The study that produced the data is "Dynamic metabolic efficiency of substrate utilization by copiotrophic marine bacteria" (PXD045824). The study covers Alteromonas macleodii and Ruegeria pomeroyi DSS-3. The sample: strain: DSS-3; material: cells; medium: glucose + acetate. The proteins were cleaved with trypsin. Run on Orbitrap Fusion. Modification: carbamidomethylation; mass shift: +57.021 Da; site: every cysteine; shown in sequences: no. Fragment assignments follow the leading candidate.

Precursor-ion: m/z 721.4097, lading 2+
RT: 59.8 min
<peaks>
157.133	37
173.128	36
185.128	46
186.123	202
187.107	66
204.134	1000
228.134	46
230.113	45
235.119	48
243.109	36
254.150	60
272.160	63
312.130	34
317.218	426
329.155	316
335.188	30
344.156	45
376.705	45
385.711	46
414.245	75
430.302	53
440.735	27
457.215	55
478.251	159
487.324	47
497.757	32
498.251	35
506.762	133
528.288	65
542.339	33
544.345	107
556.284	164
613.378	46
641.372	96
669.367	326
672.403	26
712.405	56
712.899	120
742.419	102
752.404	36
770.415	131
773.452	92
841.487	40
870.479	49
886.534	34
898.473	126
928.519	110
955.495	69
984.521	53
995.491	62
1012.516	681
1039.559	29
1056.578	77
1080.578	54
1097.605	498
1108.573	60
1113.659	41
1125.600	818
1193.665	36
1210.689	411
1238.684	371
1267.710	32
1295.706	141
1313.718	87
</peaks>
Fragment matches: 204.134 = y2 +GK; 317.218 = y3 +I; 430.302 = y4 +L; 487.324 = y5 +G; 544.345 = y6 +G; 672.403 = y7 +Q; 773.452 = y8 +T; 886.534 = y9 +I; 1113.659 = y11 +QV; 329.155 = b3 +RGD; 457.215 = b4 +Q; 556.284 = b5 +V; 669.367 = b6 +I; 770.415 = b7 +T; 385.711 = b7(2+); 898.473 = b8 +Q; 955.495 = b9 +G; 478.251 = b9(2+); 1012.516 = b10 +G; 506.762 = b10(2+); 1125.600 = b11 +L; 1238.684 = b12 +I; 1295.706 = b13 +G; 186.123 = y2-18; 187.107 = y2-17; 1210.689 = y12-18; 1267.710 = y13-18; 312.130 = b3-17; 752.404 = b7-18; 376.705 = b7-18(2+); 440.735 = b8-18(2+); 995.491 = b10-17; 497.757 = b10-18(2+); 498.251 = b10-17(2+); 1108.573 = b11-17; 528.288 = a5; 641.372 = a6; 742.419 = a7; 870.479 = a8; 984.521 = a10; 1097.605 = a11; 712.405 = precursor-18(2+); 712.899 = precursor-17(2+); 228.134 = int QV; 230.113 = int TQ; 243.109 = int QGG; 344.156 = int TQGG
Top candidate: RGDQVITQGGLIGK
Confidence: 99%
Elemental formula: C61H108N20O20; Intensity explained: 89%; Backbone bonds with an ion: 11 of 13; Source protein: Sec translocon accessory complex subunit YajC (yajC, Q5LR10); Organism: Ruegeria pomeroyi; Measured neutral mass: 1440.805 Da